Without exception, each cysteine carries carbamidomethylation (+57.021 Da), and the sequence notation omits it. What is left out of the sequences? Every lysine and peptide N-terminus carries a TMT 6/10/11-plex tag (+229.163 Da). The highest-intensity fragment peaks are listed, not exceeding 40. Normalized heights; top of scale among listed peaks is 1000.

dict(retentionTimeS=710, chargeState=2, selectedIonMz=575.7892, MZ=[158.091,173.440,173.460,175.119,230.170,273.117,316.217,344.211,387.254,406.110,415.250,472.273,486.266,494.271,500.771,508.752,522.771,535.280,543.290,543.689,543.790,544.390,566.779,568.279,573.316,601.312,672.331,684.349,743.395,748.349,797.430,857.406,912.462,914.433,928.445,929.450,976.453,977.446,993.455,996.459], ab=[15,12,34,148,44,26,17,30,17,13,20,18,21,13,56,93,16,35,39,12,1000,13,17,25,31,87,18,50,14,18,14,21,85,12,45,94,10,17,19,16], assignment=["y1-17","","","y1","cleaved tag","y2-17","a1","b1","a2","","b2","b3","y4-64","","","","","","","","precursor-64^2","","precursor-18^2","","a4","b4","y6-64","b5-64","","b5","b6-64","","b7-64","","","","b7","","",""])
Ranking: {"NAGEM(+15.99)LDR": "very high, 99%"}
Modified residues: oxidation on M5
Calculated mass: 1149.5651 Da
Mass error: -1.1 ppm
Intensity explained: 74%
Bond coverage: 6 of 7
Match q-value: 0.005
Order not fixed by the main ion series: L6-D7

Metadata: Taxonomy: Arabidopsis thaliana. Sample details: material: seedling. Proteins were subjected to digestion with trypsin. Peptides were fragmented with HCD and the spectra were recorded on Q Exactive.